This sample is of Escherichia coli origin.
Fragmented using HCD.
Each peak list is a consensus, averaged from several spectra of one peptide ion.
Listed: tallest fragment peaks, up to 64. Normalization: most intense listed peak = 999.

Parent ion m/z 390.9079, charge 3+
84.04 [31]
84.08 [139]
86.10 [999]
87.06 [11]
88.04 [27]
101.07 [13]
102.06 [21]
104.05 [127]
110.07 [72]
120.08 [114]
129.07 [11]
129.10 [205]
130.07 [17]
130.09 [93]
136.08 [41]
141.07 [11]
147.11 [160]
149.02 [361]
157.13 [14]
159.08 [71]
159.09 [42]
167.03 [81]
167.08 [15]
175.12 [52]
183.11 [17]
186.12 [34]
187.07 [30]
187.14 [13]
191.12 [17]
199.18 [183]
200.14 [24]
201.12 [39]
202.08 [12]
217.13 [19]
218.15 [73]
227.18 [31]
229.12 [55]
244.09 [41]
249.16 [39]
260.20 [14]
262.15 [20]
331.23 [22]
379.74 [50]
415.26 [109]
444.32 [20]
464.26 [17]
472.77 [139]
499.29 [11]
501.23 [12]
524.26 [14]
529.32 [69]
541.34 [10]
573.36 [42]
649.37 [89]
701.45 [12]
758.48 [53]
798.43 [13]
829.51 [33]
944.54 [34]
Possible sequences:
- IIDAGKELLAK [very strong]
PTMs: none | Chemical formula: C53H95N13O16 | Protein match: Protein AroM (aroM, P0AE28) | Protein positions: 171-181 | Taxon: Escherichia coli
Explained peaks: 84.04 immonium E-H2O | 84.08 immonium K-NH3 | 86.10 immonium L/I | 88.04 immonium D | 101.07 internal AG-CO | 102.06 immonium E | 129.07 internal AG | 129.10 y(1)-H2O | 130.09 y(1)-NH3 | 147.11 y(1) | 159.08 internal DA-CO | 186.12 internal GK | 187.07 internal DA | 199.18 a(2) | 200.14 y(2)-H2O | 201.12 y(2)-NH3 | 218.15 y(2) | 227.18 b(2) | 229.12 internal ID | 244.09 internal DAG | 331.23 y(3) | 379.74 y(7)^2 | 415.26 y(8)^2 | 444.32 y(4) | 464.26 y(9)-NH3^2 | 472.77 y(9)^2 | 529.32 y(10)^2 | 573.36 y(5) | 701.45 y(6) | 758.48 y(7) | 829.51 y(8) | 944.54 y(9)